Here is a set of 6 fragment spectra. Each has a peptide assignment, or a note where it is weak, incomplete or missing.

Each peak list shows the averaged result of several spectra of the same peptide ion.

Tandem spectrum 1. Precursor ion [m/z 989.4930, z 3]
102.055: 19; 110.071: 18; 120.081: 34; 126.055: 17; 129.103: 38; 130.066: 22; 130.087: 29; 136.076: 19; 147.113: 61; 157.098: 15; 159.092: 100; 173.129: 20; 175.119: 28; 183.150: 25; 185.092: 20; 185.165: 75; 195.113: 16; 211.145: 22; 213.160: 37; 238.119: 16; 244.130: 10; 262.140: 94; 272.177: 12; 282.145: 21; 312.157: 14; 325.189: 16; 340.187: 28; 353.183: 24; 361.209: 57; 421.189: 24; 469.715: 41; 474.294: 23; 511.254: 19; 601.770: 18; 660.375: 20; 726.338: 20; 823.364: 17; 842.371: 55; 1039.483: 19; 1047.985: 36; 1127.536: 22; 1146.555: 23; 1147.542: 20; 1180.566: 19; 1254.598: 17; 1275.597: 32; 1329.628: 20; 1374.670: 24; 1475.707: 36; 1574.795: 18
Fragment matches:
159.092: imm. W
262.140: y2
185.165: a2
147.113: y1
361.209: y3
129.103: y1-H2O
213.160: b2
1475.707: y12
120.081: imm. F
1275.597: y10
130.087: y1-NH3
340.187: internal PLE
183.150: internal PL-CO
1374.670: y11
353.183: internal PPSA
474.294: y4
1146.555: y9
211.145: internal PL
282.145: internal PPS
1147.542: y9 iso1
185.092: internal PS
660.375: y5
102.055: imm. E
511.254: internal PPSASA
195.113: internal PP
157.098: internal PS-CO
244.130: y2-H2O
Putative peptide: IVPPSASATNDPLEVTVETFSEWIVDK, carrying a sodium ion in place of a proton (+21.982 Da) at an undetermined site - fairly high, 90%

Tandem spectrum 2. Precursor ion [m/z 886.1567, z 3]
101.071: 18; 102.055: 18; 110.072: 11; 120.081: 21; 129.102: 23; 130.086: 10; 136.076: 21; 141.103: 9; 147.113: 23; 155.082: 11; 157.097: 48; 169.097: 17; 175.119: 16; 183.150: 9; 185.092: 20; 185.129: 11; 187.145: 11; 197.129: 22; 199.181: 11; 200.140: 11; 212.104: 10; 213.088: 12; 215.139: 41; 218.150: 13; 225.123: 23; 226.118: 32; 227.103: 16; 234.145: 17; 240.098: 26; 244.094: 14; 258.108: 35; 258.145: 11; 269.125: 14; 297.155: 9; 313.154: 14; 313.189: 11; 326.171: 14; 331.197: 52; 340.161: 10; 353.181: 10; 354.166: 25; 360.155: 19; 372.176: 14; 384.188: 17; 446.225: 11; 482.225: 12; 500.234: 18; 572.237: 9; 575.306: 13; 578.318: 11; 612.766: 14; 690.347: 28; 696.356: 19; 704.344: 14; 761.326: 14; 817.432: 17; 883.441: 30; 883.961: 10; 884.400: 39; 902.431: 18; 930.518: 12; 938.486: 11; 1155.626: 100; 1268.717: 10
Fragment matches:
1155.626: y10
354.166: internal ELE-H2O
147.113: y1
129.102: y1-H2O
136.076: imm. Y
696.356: internal PQLLED
500.234: internal ELEQ
102.055: imm. E
101.071: imm. Q
817.432: y7
372.176: internal ELE
704.344: y6
218.150: y2
575.306: y5
930.518: y8
200.140: y2-H2O
578.318: y10^2
130.086: y1-NH3
1268.717: y11
Putative peptide: LSYKLQRELEQLPQLLEDLEAK - fairly high, 90%
Chemical formula: C119H198N30O38 | Explained intensity: 32%

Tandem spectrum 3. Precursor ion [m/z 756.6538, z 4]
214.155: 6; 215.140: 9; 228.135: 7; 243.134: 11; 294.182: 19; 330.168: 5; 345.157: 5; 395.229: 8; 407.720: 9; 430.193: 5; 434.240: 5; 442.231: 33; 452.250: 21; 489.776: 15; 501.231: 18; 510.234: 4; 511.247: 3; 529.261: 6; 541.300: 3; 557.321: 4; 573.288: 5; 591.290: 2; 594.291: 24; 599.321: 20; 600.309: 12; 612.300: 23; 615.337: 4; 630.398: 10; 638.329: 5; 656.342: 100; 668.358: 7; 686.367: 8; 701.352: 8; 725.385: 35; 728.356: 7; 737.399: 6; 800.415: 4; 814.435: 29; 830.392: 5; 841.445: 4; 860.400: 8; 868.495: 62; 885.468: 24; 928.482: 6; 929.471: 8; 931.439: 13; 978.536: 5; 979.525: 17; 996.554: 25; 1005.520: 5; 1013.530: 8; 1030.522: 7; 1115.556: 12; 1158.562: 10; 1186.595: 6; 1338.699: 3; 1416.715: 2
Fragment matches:
656.342: y6
868.495: y8
725.385: b7-H2O
442.231: b4
814.435: b8
996.554: y9
885.468: b9
612.300: b6-H2O
452.250: y4
599.321: y5
294.182: y2
979.525: y9-NH3
489.776: y9-H2O^2
243.134: internal LE
215.140: internal TL
929.471: b18^2
395.229: y3
1013.530: y19^2
228.135: internal VQ
529.261: b5
737.399: y21^3
330.168: internal LES
1005.520: b20-H2O^2
434.240: y4-H2O
638.329: y6-H2O
430.193: internal KEGD
978.536: y9-H2O
511.247: b5-H2O
1338.699: y13
Putative peptide: [+57.0215]-AALESTLAAITESLKEGDAVQLVGFGTFK - fairly high, 95%
Chemical formula: C135H219N33O45 | Explained intensity: 71%

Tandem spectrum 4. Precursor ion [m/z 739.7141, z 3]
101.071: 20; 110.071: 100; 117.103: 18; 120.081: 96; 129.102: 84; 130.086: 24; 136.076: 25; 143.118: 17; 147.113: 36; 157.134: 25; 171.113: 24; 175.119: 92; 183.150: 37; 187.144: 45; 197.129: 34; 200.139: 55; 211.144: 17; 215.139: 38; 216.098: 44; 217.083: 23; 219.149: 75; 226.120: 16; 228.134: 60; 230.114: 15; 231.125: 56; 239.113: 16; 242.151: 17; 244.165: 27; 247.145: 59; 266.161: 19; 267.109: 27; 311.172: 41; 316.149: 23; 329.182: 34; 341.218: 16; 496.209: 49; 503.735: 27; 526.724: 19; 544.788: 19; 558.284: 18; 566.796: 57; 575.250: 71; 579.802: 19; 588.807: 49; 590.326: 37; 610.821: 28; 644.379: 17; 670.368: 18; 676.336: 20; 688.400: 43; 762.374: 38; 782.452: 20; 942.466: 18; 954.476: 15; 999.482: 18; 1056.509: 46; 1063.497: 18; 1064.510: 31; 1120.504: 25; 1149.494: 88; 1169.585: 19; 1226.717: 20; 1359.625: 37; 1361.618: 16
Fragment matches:
110.071: imm. H
175.119: y1
688.400: y6
1226.717: y11
101.071: imm. Q
266.161: b2
Putative peptide: KHESGVVTDPQTVLPTTTLR plus a potassium ion in place of a proton (+37.956 Da), site not determined - low, 60%

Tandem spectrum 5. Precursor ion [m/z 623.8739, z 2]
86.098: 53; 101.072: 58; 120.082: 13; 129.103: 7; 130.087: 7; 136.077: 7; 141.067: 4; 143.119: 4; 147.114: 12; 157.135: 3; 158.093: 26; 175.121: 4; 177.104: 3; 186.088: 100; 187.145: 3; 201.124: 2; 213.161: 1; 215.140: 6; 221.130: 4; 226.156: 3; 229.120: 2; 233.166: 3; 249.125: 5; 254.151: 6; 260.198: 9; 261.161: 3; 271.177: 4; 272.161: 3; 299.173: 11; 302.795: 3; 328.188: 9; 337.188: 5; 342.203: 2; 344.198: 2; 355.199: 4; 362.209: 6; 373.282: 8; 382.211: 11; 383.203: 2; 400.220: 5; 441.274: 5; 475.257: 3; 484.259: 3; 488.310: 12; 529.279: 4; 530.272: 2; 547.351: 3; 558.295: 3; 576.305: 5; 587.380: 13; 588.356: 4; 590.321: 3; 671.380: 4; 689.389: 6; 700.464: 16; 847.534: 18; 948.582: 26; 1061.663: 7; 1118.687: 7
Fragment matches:
186.088: b2
101.072: a1
86.098: imm. L/I
158.093: a2
948.582: y8
847.534: y7
700.464: y6
587.380: y5
120.082: imm. F
147.114: y1
488.310: y4
299.173: b3
382.211: b4-H2O
328.188: internal LVD
260.198: y2
373.282: y3
129.103: y1-H2O
1118.687: y10
130.087: y1-NH3
1061.663: y9
362.209: internal LTF
254.151: internal GLT-H2O
215.140: internal LT
400.220: b4
441.274: internal LVDL
249.125: internal TF
221.130: internal TF-CO
529.279: b5-H2O
271.177: a3
187.145: internal LT-CO
261.161: internal FL
475.257: internal FLVD
233.166: internal FL-CO
272.161: internal GLT
229.120: internal DL
344.198: internal LTF-H2O
342.203: internal DLI
201.124: internal DL-CO
213.161: internal LV
Putative peptide: [+57.0215]-AGLTFLVDLIK - high, 99%
Chemical formula: C59H99N13O16 | Explained intensity: 87%

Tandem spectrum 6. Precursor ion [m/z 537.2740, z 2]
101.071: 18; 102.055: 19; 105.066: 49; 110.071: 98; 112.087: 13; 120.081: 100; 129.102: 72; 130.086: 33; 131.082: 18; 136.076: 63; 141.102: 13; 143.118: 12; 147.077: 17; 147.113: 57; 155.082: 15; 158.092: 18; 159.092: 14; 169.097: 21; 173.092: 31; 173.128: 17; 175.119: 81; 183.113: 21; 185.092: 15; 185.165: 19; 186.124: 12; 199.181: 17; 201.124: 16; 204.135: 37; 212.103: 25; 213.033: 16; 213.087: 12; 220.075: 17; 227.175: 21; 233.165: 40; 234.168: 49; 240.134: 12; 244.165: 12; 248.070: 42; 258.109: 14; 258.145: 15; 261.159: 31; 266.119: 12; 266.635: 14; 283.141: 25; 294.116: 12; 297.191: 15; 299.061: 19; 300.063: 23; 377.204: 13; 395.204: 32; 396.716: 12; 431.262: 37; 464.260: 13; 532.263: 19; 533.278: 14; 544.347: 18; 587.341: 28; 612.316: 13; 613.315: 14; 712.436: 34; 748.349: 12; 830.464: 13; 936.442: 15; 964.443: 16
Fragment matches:
129.102: y1-H2O
147.113: y1
248.070: b2
204.135: y2
431.262: y5
712.436: y8
130.086: y1-NH3
544.347: y6
220.075: a2
186.124: y2-H2O
Putative peptide: SC[+57.0215]NPAIGGIGK - high, 99%
Chemical formula: C44H76N14O15S | Explained intensity: 22%

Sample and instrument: organism=Escherichia coli. Fragmentation technique: HCD.